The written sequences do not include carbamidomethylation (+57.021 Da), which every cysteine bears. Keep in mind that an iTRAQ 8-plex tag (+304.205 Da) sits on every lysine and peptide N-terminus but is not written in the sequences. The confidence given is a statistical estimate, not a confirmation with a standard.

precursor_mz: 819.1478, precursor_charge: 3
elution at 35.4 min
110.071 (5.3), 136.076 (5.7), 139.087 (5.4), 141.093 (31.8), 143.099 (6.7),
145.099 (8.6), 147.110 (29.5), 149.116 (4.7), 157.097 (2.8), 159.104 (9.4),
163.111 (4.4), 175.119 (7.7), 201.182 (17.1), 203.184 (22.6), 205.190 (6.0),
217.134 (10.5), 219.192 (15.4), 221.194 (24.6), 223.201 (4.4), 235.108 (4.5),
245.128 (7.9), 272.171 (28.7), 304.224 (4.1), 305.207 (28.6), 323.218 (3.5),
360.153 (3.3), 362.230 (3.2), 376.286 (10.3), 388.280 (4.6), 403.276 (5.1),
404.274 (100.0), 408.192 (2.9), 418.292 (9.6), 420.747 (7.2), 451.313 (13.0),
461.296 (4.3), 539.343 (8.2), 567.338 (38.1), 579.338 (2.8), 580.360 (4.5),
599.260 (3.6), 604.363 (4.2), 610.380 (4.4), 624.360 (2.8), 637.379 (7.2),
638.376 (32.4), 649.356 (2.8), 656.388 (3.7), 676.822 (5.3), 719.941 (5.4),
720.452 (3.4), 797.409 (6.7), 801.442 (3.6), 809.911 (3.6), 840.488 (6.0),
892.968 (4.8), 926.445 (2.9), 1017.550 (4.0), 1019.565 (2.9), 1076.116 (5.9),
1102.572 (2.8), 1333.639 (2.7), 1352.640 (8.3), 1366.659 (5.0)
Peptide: LGELGAGN(deam)GGVVNKEK [about even]
Neutral mass: 2454.422 Da
Annotation: 418.292 b1 | 451.313 y1 | 580.360 y2 | 604.363 b3 | 719.941 y8++ | 1017.550 b8 | 1019.565 y15++

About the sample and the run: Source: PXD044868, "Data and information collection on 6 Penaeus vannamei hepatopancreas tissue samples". Sample species: Penaeus vannamei. Sample conditions: material: hepatopancreas; treatment: white spot syndrome virus infection; time: 12 h post infection. The proteins underwent trypsin digestion. The instrument used was Q Exactive HF.